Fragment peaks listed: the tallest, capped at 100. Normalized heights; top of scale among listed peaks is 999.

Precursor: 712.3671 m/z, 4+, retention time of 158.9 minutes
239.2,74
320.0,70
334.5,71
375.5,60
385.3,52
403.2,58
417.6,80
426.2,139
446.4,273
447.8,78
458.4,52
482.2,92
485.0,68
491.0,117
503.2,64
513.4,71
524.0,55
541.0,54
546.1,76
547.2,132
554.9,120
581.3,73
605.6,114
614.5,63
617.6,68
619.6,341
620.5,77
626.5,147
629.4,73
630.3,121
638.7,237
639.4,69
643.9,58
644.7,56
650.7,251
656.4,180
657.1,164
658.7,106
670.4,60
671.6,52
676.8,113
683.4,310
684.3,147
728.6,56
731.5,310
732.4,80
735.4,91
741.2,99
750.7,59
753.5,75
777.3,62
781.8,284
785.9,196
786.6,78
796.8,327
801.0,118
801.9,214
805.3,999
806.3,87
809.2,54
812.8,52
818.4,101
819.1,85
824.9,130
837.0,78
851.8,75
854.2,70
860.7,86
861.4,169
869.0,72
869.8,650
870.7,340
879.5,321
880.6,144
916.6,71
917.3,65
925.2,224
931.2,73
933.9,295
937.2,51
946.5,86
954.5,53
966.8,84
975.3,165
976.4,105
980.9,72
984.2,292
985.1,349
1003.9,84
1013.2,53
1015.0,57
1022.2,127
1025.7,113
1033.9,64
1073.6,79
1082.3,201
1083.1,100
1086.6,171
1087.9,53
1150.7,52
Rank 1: VREQLGPVTQEFWDN[Deamidated]LEKETASLR
Confidence: favoured, 80%
Precursor neutral mass: 2845.439 Da
Marked peaks:
| m/z | ion |
|---|---|
| 805.3 | y13^2+ |
| 869.8 | y14^2+ |
| 619.6 | b11^2+ |
| 879.5 | b8 |
| 683.4 | b6 |
| 933.9 | y15^2+ |
| 446.4 | y4 |
| 785.9 | b13^2+ |
| 684.3 | b6 isotope |
| 626.5 | b5 |
| 880.6 | b8 isotope |
| 547.2 | y5 |
| 1022.2 | b17^2+ |
| 554.9 | b10^2+ |
| 491.0 | b9^2+ |
| 741.2 | y19^3+ |
| 239.2 | b2-17 |
| 513.4 | b4 |
| 375.5 | y3 |
| 385.3 | b3 |
| 1150.7 | b19^2+ |

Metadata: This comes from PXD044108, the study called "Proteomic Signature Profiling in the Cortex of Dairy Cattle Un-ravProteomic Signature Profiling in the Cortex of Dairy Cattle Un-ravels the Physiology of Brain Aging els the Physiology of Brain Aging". The sample was sourced from Bos taurus. Experimental condition: material: brain cortex; health: healthy; treatment: adult (7-12 years). Proteolysis: trypsin. Fragmentation was carried out by CID, with LTQ Orbitrap as the instrument. Fragment m/z values are accurate only to about 0.5.